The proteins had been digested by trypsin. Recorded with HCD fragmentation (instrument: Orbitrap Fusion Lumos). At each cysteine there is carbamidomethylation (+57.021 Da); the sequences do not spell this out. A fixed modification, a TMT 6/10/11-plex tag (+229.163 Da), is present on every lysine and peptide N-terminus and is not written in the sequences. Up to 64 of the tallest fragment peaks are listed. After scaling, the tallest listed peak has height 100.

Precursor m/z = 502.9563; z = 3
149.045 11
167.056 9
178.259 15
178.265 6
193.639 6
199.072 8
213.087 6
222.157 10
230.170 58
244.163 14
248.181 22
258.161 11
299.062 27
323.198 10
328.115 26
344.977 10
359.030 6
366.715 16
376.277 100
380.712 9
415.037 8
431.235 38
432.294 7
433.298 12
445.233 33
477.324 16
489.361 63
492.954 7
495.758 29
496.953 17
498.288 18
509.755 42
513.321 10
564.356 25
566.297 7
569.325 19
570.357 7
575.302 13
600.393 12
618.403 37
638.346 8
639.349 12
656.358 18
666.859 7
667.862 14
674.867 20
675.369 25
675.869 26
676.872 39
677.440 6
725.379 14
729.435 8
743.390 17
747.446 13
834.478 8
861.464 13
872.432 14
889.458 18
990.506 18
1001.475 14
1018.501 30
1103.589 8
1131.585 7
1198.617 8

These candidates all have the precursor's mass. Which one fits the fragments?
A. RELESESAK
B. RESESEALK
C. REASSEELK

Candidate C: REASSEELK.

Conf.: 99%
Peaks accounted for: {"b1^2+": 193.639, "whole tag": 230.170, "b2^2+": 258.161, "y1": 376.277, "b5^2+": 380.712, "b6^2+": 445.233, "y2": 489.361, "precursor-H2O^3+": 496.953, "b2-NH3": 498.288, "b7^2+": 509.755, "b8^2+": 566.297, "b3-NH3": 569.325, "y3-H2O": 600.393, "y3": 618.403, "b4-NH3": 656.358, "y4-H2O": 729.435, "b5-NH3": 743.390, "y4": 747.446, "y5": 834.478, "a6": 861.464, "b6-NH3": 872.432, "b6": 889.458, "a7": 990.506, "b7-NH3": 1001.475, "b7": 1018.501, "y8-H2O": 1103.589, "b8": 1131.585}